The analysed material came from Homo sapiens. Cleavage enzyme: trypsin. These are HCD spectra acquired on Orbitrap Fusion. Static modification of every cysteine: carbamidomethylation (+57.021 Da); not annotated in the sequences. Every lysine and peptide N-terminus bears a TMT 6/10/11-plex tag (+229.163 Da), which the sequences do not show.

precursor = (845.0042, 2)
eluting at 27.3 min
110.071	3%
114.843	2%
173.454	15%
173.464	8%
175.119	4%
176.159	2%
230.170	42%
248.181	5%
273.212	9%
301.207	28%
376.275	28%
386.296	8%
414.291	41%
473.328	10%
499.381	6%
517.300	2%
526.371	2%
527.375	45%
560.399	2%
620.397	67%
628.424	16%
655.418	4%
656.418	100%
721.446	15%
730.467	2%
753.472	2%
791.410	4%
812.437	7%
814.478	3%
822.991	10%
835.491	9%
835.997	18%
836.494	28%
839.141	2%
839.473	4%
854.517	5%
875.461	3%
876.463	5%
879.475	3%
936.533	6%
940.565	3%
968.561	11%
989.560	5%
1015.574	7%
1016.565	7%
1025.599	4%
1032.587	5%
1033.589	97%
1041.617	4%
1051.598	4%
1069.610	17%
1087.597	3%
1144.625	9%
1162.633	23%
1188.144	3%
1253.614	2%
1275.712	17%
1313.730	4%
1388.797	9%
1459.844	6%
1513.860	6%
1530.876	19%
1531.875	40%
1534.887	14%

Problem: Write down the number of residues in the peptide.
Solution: The peptide has 11 residues.

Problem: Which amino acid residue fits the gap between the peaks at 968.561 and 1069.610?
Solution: The step is 101.049; threonine (T) has residue mass 101.048 and matches it.

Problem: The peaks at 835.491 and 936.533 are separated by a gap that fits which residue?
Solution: The gap amounts to 101.042; the matching residue is threonine (T) at residue mass 101.048.

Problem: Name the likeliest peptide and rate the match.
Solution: ALLEPTNTPFK [near certain, 99%]

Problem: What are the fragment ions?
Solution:
* 656.418 = b4
* 1033.589 = y7
* 620.397 = y3
* 527.375 = b3
* 230.170 = whole tag
* 414.291 = b2
* 376.275 = y1
* 836.494 = parent-NH3^2+
* 301.207 = b1
* 1162.633 = y8
* 835.997 = parent-H2O^2+
* 1069.610 = b8
* 1275.712 = y9
* 628.424 = a4
* 721.446 = y4
* 968.561 = b7
* 835.491 = y5
* 1388.797 = y10
* 273.212 = a1
* 1144.625 = y8-H2O
* 386.296 = a2
* 1016.565 = y7-NH3
* 1015.574 = y7-H2O
* 499.381 = a3
* 936.533 = y6
* 854.517 = b6
* 1051.598 = b8-H2O
* 1041.617 = a8
* 1313.730 = b10
* 940.565 = a7
* 753.472 = b5
* 517.300 = y7^2+

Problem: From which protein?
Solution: DmX-like protein 1 (DMXL1, Q9Y485), residues 2572 to 2582.

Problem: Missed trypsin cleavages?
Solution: The peptide contains none.